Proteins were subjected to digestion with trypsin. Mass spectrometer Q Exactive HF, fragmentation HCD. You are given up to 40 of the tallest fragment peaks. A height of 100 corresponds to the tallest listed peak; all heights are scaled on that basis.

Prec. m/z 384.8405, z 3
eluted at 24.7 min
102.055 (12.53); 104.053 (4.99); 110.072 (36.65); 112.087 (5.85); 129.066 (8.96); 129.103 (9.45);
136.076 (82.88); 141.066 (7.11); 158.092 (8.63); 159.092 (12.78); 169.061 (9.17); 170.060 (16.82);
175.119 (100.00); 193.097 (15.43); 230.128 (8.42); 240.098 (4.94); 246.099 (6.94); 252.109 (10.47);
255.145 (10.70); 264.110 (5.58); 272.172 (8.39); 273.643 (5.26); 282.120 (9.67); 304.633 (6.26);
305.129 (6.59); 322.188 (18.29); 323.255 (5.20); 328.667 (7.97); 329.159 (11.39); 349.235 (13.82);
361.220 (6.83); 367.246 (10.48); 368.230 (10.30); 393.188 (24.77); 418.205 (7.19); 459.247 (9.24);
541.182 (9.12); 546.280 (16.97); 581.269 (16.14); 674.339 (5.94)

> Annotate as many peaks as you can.
  175.119 y1
  322.188 y2
  459.247 y3
  230.128 y3 2+
  546.280 y4
  273.643 y4 2+
  674.339 y5
  158.092 y1-NH3
  328.667 y5-H2O 2+
  329.159 y5-NH3 2+
  393.188 y6-H2O 2+
  169.061 b2-H2O
  102.055 a1
  110.072 immonium H
  112.087 immonium R-NH3
  136.076 immonium Y

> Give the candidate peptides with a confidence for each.
1) EGYEQSHFR (99%)

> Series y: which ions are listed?
y1, y2, y3, y4 and y5.